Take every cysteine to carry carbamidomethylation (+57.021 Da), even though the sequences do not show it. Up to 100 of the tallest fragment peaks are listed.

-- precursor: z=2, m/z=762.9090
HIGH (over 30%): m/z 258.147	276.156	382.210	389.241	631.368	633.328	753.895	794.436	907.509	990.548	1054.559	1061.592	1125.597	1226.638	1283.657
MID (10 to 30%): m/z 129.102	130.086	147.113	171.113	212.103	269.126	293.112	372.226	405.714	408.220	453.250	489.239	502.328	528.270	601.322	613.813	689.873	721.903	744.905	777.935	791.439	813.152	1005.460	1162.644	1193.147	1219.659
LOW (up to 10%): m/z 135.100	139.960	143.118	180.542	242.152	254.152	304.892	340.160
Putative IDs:
1) AGLGTAM[+15.9949]LYELIEK 0.99
Modifications: oxidation on M7 | Formula: C68H113N15O22S | Precursor error: +8.5 ppm | Share of listed intensity explained: 83% | Backbone bonds with an ion: 11 of 13 | Protein match: E3 ubiquitin-protein ligase RNF25 (RNF25, Q96BH1) | Taxon: Homo sapiens | Precursor neutral mass: 1523.803 Da
Assigned peaks: 129.102: y1-H2O | 130.086: y1-NH3 | 143.118: int(GL-CO) | 147.113: y1 | 171.113: int(GL) | 242.152: b3 | 258.147: y2-H2O | 276.156: y2 | 293.112: int(YE) | 382.210: b5-H2O | 389.241: y3 | 453.250: b6-H2O | 502.328: y4 | 613.813: y10 2+ | 631.368: y5 | 633.328: y11-H2O 2+ | 689.873: y12-H2O 2+ | 753.895: parent-H2O 2+ | 794.436: y6 | 907.509: y7 | 990.548: y8-CH4SO | 1005.460: b10-H2O | 1054.559: y8 | 1061.592: y9-CH4SO | 1125.597: y9 | 1162.644: y10-CH4SO | 1219.659: y11-CH4SO | 1226.638: y10 | 1283.657: y11

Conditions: This one is from Homo sapiens. enzyme=trypsin. Ions fragmented via HCD.